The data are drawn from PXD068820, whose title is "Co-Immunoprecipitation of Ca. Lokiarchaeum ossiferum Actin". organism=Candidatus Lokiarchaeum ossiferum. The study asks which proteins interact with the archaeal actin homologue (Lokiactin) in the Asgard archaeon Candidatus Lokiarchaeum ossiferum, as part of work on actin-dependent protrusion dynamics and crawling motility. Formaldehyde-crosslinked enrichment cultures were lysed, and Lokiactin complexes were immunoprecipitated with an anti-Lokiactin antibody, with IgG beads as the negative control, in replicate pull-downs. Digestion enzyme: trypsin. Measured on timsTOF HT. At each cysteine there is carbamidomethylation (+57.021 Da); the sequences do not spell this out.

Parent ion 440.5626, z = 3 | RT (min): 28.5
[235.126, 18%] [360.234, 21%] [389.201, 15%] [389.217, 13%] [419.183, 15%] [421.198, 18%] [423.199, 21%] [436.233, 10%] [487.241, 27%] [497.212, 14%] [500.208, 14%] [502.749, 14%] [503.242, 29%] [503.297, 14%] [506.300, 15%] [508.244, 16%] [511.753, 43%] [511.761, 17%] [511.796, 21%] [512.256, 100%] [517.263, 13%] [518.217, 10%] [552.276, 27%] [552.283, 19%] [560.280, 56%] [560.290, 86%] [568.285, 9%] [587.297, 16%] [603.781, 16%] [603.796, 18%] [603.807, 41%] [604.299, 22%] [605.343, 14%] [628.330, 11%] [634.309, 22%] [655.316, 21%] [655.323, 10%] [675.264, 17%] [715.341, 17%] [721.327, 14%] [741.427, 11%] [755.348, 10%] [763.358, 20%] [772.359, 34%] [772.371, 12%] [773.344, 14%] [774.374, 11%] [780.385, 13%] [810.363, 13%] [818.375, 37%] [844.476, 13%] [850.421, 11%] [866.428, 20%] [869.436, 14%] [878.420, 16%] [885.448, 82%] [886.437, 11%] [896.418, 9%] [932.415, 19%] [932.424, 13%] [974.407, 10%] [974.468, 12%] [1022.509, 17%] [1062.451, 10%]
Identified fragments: 389.217 y3 +NQK, 552.276 y4 +Y, 715.341 y5 +Y, 772.359 y6 +G, 885.448 y7 +L, 1022.509 y8 +H, 511.753 y8^2+, 560.280 y9^2+ +P, 603.796 y10^2+ +S, 605.343 b6, 587.297 b10^2+, 755.348 y6-NH3, 503.242 y8-NH3^2+, 568.285 int. PHLGY, 604.299 y10^2+ M+1
Best candidate: LSPHLGYYNQK
Match confidence: high
Mass error: -0.8 ppm; Explained intensity: 30%; Cleavages seen: 9 of 10; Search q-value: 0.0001; Protein match: Chaperone protein HtpG (NEF87_004719, A0ABY6I159); Protein's organism: Candidatus Lokiarchaeum; Residues whose order the peaks leave open: N9-Q10